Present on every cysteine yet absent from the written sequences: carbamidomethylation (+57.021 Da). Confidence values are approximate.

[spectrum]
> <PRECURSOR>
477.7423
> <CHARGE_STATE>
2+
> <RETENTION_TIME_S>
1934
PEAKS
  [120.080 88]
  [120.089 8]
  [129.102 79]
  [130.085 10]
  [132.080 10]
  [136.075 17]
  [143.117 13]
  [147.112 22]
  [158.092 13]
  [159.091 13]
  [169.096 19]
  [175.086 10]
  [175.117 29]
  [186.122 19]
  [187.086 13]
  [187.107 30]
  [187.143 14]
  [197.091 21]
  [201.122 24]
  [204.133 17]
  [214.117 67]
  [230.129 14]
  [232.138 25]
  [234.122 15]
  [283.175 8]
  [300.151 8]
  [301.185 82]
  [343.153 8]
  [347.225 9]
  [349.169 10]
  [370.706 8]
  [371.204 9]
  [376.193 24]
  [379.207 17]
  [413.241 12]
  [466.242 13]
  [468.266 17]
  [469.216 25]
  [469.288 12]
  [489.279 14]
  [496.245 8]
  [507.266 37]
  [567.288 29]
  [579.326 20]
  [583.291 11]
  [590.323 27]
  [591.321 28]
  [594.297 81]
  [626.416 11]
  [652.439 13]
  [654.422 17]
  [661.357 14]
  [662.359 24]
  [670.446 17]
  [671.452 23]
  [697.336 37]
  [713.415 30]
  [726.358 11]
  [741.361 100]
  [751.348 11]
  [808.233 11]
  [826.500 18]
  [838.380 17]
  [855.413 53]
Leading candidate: VNFSQFGR
Certainty: 99%
Elemental formula: C43H63N13O12 | Explained intensity: 38% | Protein: PCI domain-containing protein (mcm-3ap, Q19643) | Location: 146-153 | Organism: Caenorhabditis elegans | Precursor neutral mass: 953.470 Da | Order not shown by the fragments: none
Matched peaks:
175.117 y1
232.138 y2
379.207 y3
507.266 y4
594.297 y5
741.361 y6
855.413 y7
214.117 b2
158.092 y1-17
838.380 y7-17
197.091 b2-17
186.122 a2
120.080 Imm-F

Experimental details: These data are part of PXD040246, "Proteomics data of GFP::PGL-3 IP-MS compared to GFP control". Biological source: Caenorhabditis elegans. Recorded for this sample: material: embryos; treatment: heat stress (26 °C); extract: GFP-Trap immunoprecipitation. The protease here was trypsin. How were the spectra acquired? On Orbitrap Exploris 480, using HCD.